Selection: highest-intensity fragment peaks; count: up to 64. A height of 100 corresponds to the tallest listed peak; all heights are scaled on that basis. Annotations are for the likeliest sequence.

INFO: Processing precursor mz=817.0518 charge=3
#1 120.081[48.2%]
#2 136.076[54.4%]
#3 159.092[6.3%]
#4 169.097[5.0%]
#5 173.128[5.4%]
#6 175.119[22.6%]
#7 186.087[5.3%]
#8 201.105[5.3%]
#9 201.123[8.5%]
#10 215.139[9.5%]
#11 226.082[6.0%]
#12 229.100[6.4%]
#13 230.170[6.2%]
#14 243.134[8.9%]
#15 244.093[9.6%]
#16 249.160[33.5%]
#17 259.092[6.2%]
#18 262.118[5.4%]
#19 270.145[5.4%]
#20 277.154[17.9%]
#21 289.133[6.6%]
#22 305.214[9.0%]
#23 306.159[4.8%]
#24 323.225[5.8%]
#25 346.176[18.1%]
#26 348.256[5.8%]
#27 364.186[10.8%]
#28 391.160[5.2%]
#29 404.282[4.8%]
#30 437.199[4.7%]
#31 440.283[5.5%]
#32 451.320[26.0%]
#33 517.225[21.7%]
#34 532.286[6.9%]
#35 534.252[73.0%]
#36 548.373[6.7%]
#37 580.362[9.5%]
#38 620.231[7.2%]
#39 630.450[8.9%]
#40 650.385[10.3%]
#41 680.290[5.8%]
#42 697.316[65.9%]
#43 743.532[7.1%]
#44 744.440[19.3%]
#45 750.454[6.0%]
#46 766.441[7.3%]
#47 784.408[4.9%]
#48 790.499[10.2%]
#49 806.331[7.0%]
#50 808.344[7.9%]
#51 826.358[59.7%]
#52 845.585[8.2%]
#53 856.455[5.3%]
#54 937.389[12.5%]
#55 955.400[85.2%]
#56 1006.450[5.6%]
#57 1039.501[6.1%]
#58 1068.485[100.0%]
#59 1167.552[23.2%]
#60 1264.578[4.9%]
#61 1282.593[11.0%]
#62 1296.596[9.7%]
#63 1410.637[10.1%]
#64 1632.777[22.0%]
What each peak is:
y1	175.119
y2	306.159
y3	437.199
y4	534.252
y5	697.316
y6	826.358
y7	955.400
y8	1068.485
y9	1167.552
y10	1296.596
y11	1410.637
b2	277.154
b3	364.186
b9	1039.501
b11	1282.593
y2-NH3	289.133
y4-NH3	517.225
y5-NH3	680.290
y6-H2O	808.344
y7-H2O	937.389
b3-H2O	346.176
b11-H2O	1264.578
a2	249.160
SL-CO internal	173.128
PM-CO internal	201.105
SL internal	201.123
LE-CO internal	215.139
NE-H2O internal	226.082
PM internal	229.100
LE internal	243.134
NE internal	244.093
EE internal	259.092
NF internal	262.118
FNE internal	391.160
F immonium	120.081
Y immonium	136.076
Candidate: LYSLSVDNFNEVLEEYPMMR (confidence 0.99)
Elemental formula: C109H165N25O35S2
Calculated monoisotopic mass: 2448.1341 Da
Intensity explained: 77%
Backbone bonds with an ion: 13 of 19
Order not fixed by the main ion series: L1-Y2, L4-F9

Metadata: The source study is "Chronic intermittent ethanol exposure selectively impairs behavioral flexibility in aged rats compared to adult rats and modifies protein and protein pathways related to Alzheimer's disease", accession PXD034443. The sample analysed here came from Rattus norvegicus. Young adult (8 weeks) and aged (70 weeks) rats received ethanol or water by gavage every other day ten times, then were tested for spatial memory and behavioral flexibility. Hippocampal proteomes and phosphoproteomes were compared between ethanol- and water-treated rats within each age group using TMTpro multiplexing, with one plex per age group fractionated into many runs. Sample details: material: hippocampus; time: young adult (8 weeks old at start); tmt mix: ethanol gavage and water gavage rats; fraction: 18. Protease: trypsin. What were the spectra measured on? Q Exactive HF.